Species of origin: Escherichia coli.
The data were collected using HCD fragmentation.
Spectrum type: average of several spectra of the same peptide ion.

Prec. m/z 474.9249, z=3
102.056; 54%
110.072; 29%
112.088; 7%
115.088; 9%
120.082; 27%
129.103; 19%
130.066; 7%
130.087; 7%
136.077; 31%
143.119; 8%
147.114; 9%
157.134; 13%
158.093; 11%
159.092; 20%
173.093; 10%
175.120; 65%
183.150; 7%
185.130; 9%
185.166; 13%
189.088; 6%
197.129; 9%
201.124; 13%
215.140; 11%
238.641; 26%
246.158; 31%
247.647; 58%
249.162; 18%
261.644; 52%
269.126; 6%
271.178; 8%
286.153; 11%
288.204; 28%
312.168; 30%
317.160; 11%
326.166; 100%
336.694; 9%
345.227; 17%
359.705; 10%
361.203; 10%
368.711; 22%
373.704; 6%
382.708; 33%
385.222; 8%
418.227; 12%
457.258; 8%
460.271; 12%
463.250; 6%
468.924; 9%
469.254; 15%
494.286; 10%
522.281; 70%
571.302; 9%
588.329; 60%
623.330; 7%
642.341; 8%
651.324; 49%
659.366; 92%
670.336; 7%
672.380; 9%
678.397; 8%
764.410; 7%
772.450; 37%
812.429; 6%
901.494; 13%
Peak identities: 175.120 = y1, 288.204 = y2, 588.329 = y4, 659.366 = y5, 772.450 = y6, 901.494 = y7, 286.153 = b2, 385.222 = b3, 522.281 = b4, 261.644 = b4++, 651.324 = b5, 326.166 = b5++, 764.410 = b6, 382.708 = b6++, 418.227 = b7++, 158.093 = y1-NH3, 271.178 = y2-NH3, 457.258 = y3-NH3, 571.302 = y4-NH3, 642.341 = y5-NH3, 269.126 = b2-NH3, 317.160 = b5-H2O++, 373.704 = b6-H2O++, 102.056 = a1, 494.286 = a4, 623.330 = a5, 468.924 = precursor-H2O+++, 469.254 = precursor-NH3+++, 157.134 = int LA-CO, 185.130 = int LA, 110.072 = imm H, 112.088 = imm R-NH3, 159.092 = imm W
Top hit: ERVHELANWLR
Match probability: 99%
Molecular formula: C63H99N21O17
Intensity explained: 65%
Taxon: Escherichia coli
Order taken from the database: E1-R2, N8-W9